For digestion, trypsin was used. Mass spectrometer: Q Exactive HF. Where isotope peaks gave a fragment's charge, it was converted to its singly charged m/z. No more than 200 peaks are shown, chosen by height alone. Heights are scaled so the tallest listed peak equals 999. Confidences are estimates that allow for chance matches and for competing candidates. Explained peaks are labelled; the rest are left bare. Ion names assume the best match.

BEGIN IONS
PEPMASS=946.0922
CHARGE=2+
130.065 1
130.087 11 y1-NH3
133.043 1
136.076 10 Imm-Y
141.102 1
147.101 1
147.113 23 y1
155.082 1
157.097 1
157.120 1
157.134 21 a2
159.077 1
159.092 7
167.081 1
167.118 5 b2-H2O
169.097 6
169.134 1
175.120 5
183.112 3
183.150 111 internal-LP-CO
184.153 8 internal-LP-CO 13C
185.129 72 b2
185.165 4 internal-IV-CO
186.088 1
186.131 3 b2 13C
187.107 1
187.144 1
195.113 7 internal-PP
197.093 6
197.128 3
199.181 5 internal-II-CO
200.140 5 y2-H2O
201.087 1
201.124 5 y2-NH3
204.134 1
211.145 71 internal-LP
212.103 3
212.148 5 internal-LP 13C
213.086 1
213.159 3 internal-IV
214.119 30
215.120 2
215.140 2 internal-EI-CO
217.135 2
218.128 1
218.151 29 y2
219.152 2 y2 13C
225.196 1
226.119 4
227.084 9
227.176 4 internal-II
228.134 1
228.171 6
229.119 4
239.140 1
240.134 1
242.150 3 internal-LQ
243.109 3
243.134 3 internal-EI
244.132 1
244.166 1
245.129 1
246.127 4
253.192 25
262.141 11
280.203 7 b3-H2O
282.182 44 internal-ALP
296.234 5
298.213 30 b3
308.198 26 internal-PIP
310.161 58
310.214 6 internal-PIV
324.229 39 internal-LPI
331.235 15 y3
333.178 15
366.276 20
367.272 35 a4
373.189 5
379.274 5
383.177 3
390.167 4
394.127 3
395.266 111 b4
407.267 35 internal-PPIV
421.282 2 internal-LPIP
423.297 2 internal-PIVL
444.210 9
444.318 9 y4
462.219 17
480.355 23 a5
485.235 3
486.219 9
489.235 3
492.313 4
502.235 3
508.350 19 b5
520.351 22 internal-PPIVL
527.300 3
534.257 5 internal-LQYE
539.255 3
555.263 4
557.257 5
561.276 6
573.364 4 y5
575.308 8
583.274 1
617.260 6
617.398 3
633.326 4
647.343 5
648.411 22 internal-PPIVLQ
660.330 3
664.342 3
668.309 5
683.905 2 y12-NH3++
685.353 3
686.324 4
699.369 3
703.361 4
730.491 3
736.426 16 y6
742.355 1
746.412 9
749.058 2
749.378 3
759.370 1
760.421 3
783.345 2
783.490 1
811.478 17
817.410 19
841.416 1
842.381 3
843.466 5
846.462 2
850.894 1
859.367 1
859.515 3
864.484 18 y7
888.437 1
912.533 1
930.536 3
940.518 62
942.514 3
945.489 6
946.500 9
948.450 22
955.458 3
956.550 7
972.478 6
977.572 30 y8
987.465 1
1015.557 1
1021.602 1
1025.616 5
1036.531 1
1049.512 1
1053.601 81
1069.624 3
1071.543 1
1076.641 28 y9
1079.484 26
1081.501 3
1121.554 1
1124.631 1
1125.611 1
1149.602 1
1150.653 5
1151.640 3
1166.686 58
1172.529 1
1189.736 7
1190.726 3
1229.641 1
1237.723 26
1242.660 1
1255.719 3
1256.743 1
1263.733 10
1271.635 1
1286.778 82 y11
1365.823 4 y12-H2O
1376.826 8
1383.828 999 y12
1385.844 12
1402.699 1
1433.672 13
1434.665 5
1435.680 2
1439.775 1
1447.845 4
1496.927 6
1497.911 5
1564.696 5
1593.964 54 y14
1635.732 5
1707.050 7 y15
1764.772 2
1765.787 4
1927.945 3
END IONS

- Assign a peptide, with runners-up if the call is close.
  LALPIPPIVLQYEIIAK
Posterior probability: 99%

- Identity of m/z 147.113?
  The peak at m/z 147.113 is y1: the last residue (K), charge 1+.